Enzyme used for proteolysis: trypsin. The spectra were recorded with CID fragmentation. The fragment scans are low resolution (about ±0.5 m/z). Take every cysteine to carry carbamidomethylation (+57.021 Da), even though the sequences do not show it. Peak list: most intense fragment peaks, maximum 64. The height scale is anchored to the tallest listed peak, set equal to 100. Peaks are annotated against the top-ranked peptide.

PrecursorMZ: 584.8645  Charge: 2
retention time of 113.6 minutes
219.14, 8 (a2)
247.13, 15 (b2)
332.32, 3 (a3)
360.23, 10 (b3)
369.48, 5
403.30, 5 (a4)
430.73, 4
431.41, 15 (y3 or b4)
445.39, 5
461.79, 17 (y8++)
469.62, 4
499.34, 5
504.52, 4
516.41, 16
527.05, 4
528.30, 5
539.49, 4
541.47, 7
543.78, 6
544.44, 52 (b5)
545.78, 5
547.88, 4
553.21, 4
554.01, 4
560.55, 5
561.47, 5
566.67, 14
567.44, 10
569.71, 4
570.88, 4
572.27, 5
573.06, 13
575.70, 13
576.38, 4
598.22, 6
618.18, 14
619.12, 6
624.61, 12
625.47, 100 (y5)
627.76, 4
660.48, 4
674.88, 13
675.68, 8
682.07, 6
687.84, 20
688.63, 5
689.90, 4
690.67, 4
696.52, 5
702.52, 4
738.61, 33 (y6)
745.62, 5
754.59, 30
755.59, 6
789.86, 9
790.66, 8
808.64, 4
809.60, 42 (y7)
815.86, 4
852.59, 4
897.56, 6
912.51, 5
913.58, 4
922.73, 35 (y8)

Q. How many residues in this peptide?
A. The peptide is 10 residues long.

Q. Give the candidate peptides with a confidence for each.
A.
1. VFIALPPLYK[Label:13C(6)15N(2)] - confident, 99%